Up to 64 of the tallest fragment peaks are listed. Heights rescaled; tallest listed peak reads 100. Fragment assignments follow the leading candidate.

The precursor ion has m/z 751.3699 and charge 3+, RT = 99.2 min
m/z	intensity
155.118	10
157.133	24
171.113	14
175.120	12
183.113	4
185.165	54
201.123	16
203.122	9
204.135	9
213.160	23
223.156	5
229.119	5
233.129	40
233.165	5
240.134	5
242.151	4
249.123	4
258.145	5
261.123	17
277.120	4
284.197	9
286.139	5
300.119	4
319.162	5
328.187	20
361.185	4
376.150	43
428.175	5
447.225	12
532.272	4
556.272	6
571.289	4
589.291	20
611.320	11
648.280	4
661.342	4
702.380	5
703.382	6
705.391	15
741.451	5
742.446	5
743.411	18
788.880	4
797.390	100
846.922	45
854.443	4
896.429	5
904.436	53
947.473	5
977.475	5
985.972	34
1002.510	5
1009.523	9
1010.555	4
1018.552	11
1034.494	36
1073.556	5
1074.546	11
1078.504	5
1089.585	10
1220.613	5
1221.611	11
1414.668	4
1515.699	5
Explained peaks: none made
Potential peptides: unidentified
Measured neutral mass: 2251.088 Da

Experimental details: Sample origin: Streptococcus mutans serotype C. The sample: material: cytoplasmic membrane; medium: Terleckyj defined medium; genotype: sfp deletion. Digested with trypsin. Instrument = Q Exactive HF.